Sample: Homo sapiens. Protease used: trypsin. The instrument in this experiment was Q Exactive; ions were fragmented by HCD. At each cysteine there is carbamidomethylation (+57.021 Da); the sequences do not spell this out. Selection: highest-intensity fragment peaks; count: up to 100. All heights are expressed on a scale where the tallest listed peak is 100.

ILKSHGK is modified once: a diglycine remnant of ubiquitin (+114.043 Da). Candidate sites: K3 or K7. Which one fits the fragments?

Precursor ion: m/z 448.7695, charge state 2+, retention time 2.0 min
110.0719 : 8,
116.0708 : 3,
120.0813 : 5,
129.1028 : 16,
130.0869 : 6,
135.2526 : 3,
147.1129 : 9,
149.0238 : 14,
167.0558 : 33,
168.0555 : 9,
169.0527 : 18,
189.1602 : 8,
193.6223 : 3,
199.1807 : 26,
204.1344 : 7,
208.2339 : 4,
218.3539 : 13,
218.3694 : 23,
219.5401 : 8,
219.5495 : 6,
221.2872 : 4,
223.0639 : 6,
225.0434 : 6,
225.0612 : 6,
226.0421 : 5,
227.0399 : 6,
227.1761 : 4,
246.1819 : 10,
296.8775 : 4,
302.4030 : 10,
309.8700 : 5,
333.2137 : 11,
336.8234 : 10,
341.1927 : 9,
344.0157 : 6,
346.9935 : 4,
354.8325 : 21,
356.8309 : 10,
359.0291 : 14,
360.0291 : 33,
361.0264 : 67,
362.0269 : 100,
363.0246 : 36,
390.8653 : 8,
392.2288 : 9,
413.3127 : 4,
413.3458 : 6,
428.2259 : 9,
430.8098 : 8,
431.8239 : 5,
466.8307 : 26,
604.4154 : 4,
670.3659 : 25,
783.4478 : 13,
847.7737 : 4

The location is K3: ILK(gg)SHGK. Agreement with y1 at 147.1129, y3 at 341.1927 and y4 at 428.2259 is found for K3 but not for K7.

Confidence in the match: 99%
Interpreted peaks: 199.18 [a2], 670.37 [y5], 129.10 [y1-H2O], 783.45 [y6], 428.23 [y4], 341.19 [y3], 392.23 [y6 2+], 147.11 [y1], 110.07 [imm. H], 204.13 [y2], 130.09 [y1-NH3], 227.18 [b2]